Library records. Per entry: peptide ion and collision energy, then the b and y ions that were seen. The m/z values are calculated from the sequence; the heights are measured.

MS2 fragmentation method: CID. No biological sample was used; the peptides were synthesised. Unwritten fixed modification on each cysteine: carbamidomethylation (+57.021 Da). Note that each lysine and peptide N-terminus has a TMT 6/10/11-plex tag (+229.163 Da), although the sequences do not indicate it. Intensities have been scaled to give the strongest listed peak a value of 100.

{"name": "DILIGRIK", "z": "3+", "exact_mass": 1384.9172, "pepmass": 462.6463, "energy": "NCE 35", "x": [188.642, 323.234, 345.197, 351.745, 376.276, 408.287, 449.290, 458.281, 489.360, 505.832, 521.371, 571.365, 684.449, 702.482, 741.471], "relInt": [1, 1, 34, 4, 50, 5, 62, 1, 44, 6, 100, 51, 20, 2, 7], "label": ["y1^2", "y3^2", "b1", "y4^2", "y1", "y5^2", "b6^2", "b2", "y2", "b7^2", "y7^2", "b3", "b4", "y4", "b5"]}

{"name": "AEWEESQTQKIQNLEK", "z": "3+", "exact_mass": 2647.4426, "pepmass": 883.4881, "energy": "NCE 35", "x": [301.207, 376.276, 430.250, 487.298, 505.318, 616.329, 618.402, 665.927, 729.956, 732.445, 745.372, 780.480, 838.438, 844.509, 860.504, 888.025, 894.980, 952.546, 959.010, 961.446, 973.588, 1016.031, 1017.068, 1072.573, 1089.505, 1110.107, 1137.094, 1174.629, 1190.553, 1318.611, 1330.846, 1559.952, 1788.953], "relInt": [17, 81, 31, 8, 22, 17, 22, 33, 14, 39, 33, 22, 100, 31, 69, 8, 22, 47, 36, 8, 39, 36, 50, 50, 14, 78, 44, 36, 11, 11, 6, 3, 3], "label": ["b1", "y1", "b2", "y6^2", "y2", "b3", "y3", "y7^2", "y8^2", "y4", "b4", "y9^2", "b10^2", "y10^2", "y5", "y11^2", "b11^2", "y12^2", "b12^2", "b6", "y6", "b13^2", "y13^2", "b14^2", "b7", "y14^2", "b15^2", "y15^2", "b8", "b9", "y7", "y9", "b11"]}

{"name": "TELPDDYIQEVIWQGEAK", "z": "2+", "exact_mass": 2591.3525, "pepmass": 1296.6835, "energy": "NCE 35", "x": [376.276, 447.313, 460.260, 573.345, 576.355, 633.377, 670.397, 761.435, 785.424, 846.962, 900.451, 904.475, 947.515, 1010.515, 1060.599, 1063.515, 1067.057, 1159.667, 1176.599, 1304.657, 1416.768, 1433.700, 1529.853, 1532.768, 1645.852, 1692.916, 1807.943, 1831.932, 1959.990], "relInt": [3, 15, 44, 43, 8, 33, 4, 25, 48, 2, 100, 2, 57, 8, 46, 3, 10, 31, 16, 9, 14, 9, 8, 30, 34, 57, 22, 8, 9], "label": ["y1", "y2", "b2", "b3", "y3", "y4", "b4", "y5", "b5", "y12^2", "b6", "y13^2", "y6", "y15^2", "y7", "b7", "y16^2", "y8", "b8", "b9", "y10", "b10", "y11", "b11", "b12", "y12", "y13", "b13", "b14"]}

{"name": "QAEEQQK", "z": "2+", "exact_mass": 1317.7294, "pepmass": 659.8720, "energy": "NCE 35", "x": [358.229, 376.276, 429.266, 445.743, 504.334, 558.308, 632.393, 687.351, 761.435, 815.410, 890.478, 943.468, 961.515], "relInt": [45, 32, 29, 5, 22, 67, 48, 44, 66, 17, 36, 29, 100], "label": ["b1", "y1", "b2", "y5^2", "y2", "b3", "y3", "b4", "y4", "b5", "y5", "b6", "y6"]}

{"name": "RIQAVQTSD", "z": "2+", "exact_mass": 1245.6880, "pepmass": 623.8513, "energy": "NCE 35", "x": [221.077, 322.124, 349.729, 386.271, 399.263, 450.183, 463.293, 499.355, 513.817, 549.251, 557.333, 627.414, 698.451, 748.347, 797.519, 861.431, 925.578, 1026.626], "relInt": [8, 4, 9, 11, 20, 5, 100, 43, 66, 9, 84, 3, 18, 1, 59, 1, 50, 9], "label": ["y2", "y3", "b4^2", "b1", "b5^2", "y4", "b6^2", "b2", "b7^2", "y5", "b8^2", "b3", "b4", "y7", "b5", "y8", "b6", "b7"]}

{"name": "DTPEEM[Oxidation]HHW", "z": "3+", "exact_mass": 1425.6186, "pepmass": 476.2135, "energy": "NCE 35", "x": [205.097, 240.111, 313.629, 342.156, 345.197, 378.150, 442.671, 446.245, 479.215, 491.198, 541.722, 543.298, 611.772, 626.250, 672.340, 755.293, 801.383, 884.336, 948.418, 1085.477], "relInt": [19, 4, 28, 17, 27, 21, 11, 87, 2, 8, 28, 17, 100, 18, 52, 23, 16, 5, 3, 4], "label": ["y1", "y3^2", "y4^2", "y2", "b1", "y5^2", "y6^2", "b2", "y3", "y7^2", "y8^2", "b3", "b8^2", "y4", "b4", "y5", "b5", "y6", "b6", "b7"]}

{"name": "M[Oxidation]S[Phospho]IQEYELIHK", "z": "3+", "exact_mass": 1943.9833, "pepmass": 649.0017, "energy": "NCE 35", "x": [257.171, 313.713, 370.255, 376.276, 377.206, 434.776, 513.335, 516.308, 544.204, 580.829, 626.419, 657.288, 701.401, 739.503, 785.347, 868.545, 914.389, 1077.453, 1206.495, 1319.579, 1432.663], "relInt": [26, 10, 8, 51, 12, 4, 100, 19, 6, 9, 44, 3, 20, 9, 36, 4, 50, 3, 11, 7, 7], "label": ["y2^2", "y3^2", "y4^2", "y1", "b1", "y5^2", "y2", "y6^2", "b2", "y7^2", "y3", "b3", "y9^2", "y4", "b4", "y5", "b5", "b6", "b7", "b8", "b9"]}

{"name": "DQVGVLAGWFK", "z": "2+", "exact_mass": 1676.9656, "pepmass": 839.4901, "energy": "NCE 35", "x": [345.197, 376.276, 473.256, 475.787, 523.344, 525.321, 572.324, 629.346, 667.395, 709.423, 728.414, 766.445, 841.498, 912.535, 950.566, 969.557, 1049.635, 1106.656, 1155.636, 1205.724, 1302.704, 1333.783], "relInt": [42, 43, 57, 1, 59, 1, 47, 53, 1, 28, 100, 95, 8, 64, 79, 27, 19, 89, 28, 27, 25, 26], "label": ["b1", "y1", "b2", "y6^2", "y2", "y7^2", "b3", "b4", "y10^2", "y3", "b5", "y4", "b6", "b7", "y6", "b8", "y7", "y8", "b9", "y9", "b10", "y10"]}

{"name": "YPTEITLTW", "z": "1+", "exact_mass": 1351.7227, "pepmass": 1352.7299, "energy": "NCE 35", "x": [393.234, 591.334, 720.377, 833.461, 863.451, 934.508, 960.504, 1047.592, 1148.640], "relInt": [6, 4, 47, 42, 1, 54, 11, 78, 100], "label": ["b1", "b3", "b4", "b5", "y7", "b6", "y8", "b7", "b8"]}

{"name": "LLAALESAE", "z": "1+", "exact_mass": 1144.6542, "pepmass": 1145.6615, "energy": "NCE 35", "x": [343.254, 456.338, 527.375, 598.413, 711.497, 840.539, 927.571, 998.608], "relInt": [6, 22, 37, 58, 52, 100, 62, 21], "label": ["b1", "b2", "b3", "b4", "b5", "b6", "b7", "b8"]}

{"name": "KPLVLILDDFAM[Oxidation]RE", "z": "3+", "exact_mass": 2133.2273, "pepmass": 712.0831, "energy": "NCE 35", "x": [294.218, 399.286, 448.820, 505.362, 561.904, 587.428, 618.446, 669.302, 675.960, 684.481, 733.473, 784.329, 807.008, 842.526, 896.633, 899.356, 1009.717, 1012.440, 1125.525, 1238.609], "relInt": [10, 19, 52, 100, 95, 14, 38, 43, 67, 19, 62, 24, 14, 14, 10, 24, 10, 24, 10, 5], "label": ["b1^2", "b3^2", "b4^2", "b5^2", "b6^2", "b1", "b7^2", "y5", "b8^2", "b2", "b9^2", "y6", "b10^2", "b11^2", "b4", "y7", "b5", "y8", "y9", "y10"]}

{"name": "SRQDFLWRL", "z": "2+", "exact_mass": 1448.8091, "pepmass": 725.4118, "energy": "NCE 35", "x": [288.203, 358.698, 432.232, 473.303, 474.282, 489.264, 567.314, 581.814, 587.366, 601.362, 659.865, 716.389, 734.435, 849.462, 863.457, 976.541, 977.520, 1162.621], "relInt": [1, 1, 1, 2, 1, 1, 2, 3, 2, 1, 29, 100, 37, 2, 1, 2, 4, 2], "label": ["y2", "b4^2", "b5^2", "b2", "y3", "y7^2", "y8^2", "b7^2", "y4", "b3", "b8^2", "b4", "y5", "y6", "b5", "b6", "y7", "b7"]}